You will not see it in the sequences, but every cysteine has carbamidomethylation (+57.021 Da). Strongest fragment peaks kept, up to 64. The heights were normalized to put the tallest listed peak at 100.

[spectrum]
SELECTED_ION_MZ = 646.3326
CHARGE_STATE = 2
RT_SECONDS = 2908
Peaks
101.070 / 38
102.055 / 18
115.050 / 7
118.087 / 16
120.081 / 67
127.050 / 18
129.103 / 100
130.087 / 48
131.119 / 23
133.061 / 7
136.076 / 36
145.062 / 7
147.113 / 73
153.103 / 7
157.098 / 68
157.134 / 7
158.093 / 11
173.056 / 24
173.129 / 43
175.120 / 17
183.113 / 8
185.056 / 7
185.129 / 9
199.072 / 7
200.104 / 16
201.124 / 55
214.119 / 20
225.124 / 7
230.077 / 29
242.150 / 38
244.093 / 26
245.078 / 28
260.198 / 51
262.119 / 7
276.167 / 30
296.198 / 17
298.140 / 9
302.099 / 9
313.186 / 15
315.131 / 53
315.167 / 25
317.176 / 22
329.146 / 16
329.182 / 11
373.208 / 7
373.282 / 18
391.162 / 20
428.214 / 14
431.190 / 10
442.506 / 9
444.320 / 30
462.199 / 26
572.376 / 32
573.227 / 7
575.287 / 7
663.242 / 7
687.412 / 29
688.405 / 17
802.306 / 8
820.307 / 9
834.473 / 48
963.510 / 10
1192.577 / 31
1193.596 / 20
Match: VGGDEFDQAIIK
ID confidence: 99%
Not ruled out: nothing close
Molecular formula: C57H90N14O20
Monoisotopic mass: 1290.6456 Da
Explained intensity: 65%
Bond coverage: 11 of 11
Precursor neutral mass: 1290.651 Da
Residues the ladder does not order: none
Peaks accounted for:
- Q immonium, 101.07
- E immonium, 102.06
- internal GG, 115.05
- F immonium, 120.08
- a2, 129.10
- y1-NH3, 130.09
- internal GD-CO, 145.06
- y1, 147.11
- b2, 157.10
- internal AI-CO, 157.13
- internal GD, 173.06
- internal AI, 185.13
- internal QA, 200.10
- b3, 214.12
- internal GGD, 230.08
- internal DQ, 244.09
- internal DE, 245.08
- y2, 260.20
- internal GDE, 302.10
- internal QAI, 313.19
- internal DQA, 315.13
- b4, 329.15
- y3, 373.28
- internal FDQ, 391.16
- internal DQAI, 428.21
- y4, 444.32
- internal FDQA, 462.20
- y5, 572.38
- y6, 687.41
- y7, 834.47
- y8, 963.51
- y11, 1192.58

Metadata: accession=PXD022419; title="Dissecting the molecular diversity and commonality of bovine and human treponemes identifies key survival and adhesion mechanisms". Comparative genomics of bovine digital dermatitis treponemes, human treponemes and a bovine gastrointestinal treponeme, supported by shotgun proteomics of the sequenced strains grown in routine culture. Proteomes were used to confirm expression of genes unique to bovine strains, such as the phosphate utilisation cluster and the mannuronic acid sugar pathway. Experimental condition: organism: Treponema sp. T19; material: cell pellet. The digest was prepared with trypsin. For these measurements the instrument was Q Exactive.